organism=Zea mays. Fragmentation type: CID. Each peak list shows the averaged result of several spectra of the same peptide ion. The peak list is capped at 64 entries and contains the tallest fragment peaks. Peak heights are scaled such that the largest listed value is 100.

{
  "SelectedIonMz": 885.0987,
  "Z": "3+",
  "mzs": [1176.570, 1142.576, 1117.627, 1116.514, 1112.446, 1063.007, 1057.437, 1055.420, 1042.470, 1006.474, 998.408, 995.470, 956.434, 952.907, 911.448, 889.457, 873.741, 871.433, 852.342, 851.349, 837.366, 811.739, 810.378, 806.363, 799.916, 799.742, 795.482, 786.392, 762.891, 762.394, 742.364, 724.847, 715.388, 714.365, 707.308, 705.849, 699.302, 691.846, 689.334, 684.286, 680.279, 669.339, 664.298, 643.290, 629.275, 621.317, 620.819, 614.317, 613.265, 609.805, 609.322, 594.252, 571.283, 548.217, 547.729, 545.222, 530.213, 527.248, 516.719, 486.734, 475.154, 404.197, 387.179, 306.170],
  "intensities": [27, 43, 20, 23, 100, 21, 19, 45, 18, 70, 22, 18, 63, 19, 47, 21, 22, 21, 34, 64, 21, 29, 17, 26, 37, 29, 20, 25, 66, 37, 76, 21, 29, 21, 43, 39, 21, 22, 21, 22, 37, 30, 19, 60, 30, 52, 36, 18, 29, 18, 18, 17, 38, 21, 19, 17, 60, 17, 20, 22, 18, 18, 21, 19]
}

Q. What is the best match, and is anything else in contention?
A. WDEVLVGATAVVSTLGGFGNEEQM[Oxidation]K (99%)

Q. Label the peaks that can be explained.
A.
ion	m/z
y5	680.279
y7	851.349
y8	998.408
y9	1055.420
y10	1112.446
y11²⁺	613.265
y13²⁺	707.308
y15²⁺	806.363
y19²⁺	956.434
y23²⁺	1176.570
b4	530.213
b5	643.290
b6	742.364
y10-H2O²⁺	547.729
y10-NH3²⁺	548.217
a6	714.365
y7 13C	852.342

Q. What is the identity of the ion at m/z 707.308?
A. m/z 707.308 is due to y13²⁺, that is, the last 13 residues (STLGGFGNEEQMK), charge 2+.

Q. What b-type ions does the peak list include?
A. b4, b5 and b6.